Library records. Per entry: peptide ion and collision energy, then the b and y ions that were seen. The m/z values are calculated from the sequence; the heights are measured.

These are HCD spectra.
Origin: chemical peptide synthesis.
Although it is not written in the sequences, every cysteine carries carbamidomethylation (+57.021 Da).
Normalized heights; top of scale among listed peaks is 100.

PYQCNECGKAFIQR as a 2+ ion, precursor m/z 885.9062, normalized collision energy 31
175.119=46 y1, 261.123=52 b2, 303.178=40 y2, 389.182=64 b3, 416.262=37 y3, 549.213=17 b4, 563.330=47 y4, 634.367=78 y5
663.255=5 b5, 691.819=29 y11++, 755.848=100 y12++, 762.462=10 y6, 792.298=22 b6, 819.484=49 y7, 837.380=100 y13++, 952.329=4 b7
979.514=70 y8, 1108.557=40 y9, 1137.445=14 b9, 1208.482=18 b10, 1222.600=60 y10, 1355.551=11 b11, 1382.630=82 y11, 1468.635=4 b12
1510.689=27 y12, 1596.693=5 b13, 1673.752=4 y13

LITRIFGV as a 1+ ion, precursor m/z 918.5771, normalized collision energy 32
227.175=51 b2, 322.176=42 y3, 328.223=13 b3, 484.324=100 b4, 597.408=16 b5, 692.409=15 y6, 744.477=19 b6, 801.498=21 b7
805.493=13 y7

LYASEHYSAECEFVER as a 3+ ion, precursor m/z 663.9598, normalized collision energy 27
175.119=5 y1, 277.155=15 b2, 304.162=4 y2, 348.192=2 b3, 403.230=6 y3, 420.189=3 y6++, 550.298=15 y4, 576.254=2 b10++
679.341=10 y5, 701.325=2 b6, 713.806=16 y11++, 778.328=3 y12++, 821.844=15 y13++, 839.372=16 y6, 857.362=100 y14++, 864.389=1 b7
938.894=42 y15++, 951.421=3 b8, 968.414=7 y7, 1022.458=2 b9, 1039.451=6 y8, 1126.483=18 y9, 1151.500=5 b10, 1289.547=13 y10
1426.606=2 y11, 1440.574=1 b12

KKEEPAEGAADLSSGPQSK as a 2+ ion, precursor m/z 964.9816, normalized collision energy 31
147.113=3 y1, 234.145=18 y2, 257.197=31 b2, 362.203=4 y3, 386.240=18 b3, 459.256=37 y4, 515.282=67 b4, 516.278=57 y5
603.310=35 y6, 683.372=11 b6, 690.342=36 y7, 707.346=3 b14++, 707.844=12 y15++, 735.857=3 b15++, 803.426=47 y8, 812.415=31 b7
836.887=3 y17++, 848.413=9 b17++, 869.436=7 b8, 891.929=12 b18++, 900.934=32 y18++, 918.453=20 y9, 940.473=12 b9, 989.490=23 y10
1011.511=8 b10, 1060.527=9 y11, 1117.548=39 y12, 1126.537=26 b11, 1239.622=10 b12, 1246.591=14 y13, 1317.628=8 y14, 1326.654=11 b13
1413.686=8 b14, 1414.681=100 y15, 1470.707=12 b15, 1543.724=11 y16, 1672.766=14 y17, 1695.818=3 b17